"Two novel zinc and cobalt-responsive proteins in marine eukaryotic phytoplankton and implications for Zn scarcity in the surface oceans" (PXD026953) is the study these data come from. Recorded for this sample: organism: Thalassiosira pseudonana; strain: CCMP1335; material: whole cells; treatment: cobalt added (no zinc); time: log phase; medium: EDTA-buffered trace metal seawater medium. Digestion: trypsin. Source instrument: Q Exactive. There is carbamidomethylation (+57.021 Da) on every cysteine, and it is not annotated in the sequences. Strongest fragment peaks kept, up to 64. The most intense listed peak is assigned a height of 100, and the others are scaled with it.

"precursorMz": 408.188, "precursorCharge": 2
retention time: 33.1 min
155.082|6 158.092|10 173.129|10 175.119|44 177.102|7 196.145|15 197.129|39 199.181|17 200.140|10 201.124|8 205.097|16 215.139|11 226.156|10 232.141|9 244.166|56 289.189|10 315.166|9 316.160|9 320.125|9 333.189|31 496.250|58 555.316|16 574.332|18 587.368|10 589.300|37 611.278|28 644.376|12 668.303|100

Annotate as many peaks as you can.
  175.119 y1
  232.141 y2
  333.189 y3
  496.250 y4
  611.278 y5
  668.303 y6
  205.097 b2
  320.125 b3
  158.092 y1-NH3
  316.160 y3-NH3
  177.102 a2

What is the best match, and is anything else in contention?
{"FGDYTGR": "very high"}

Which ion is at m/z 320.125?
m/z 320.125 is due to b3, that is, the first 3 residues (FGD), charge 1+.

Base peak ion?
At m/z 668.303 the ion is y6, which denotes the last 6 residues (GDYTGR), charge 1+.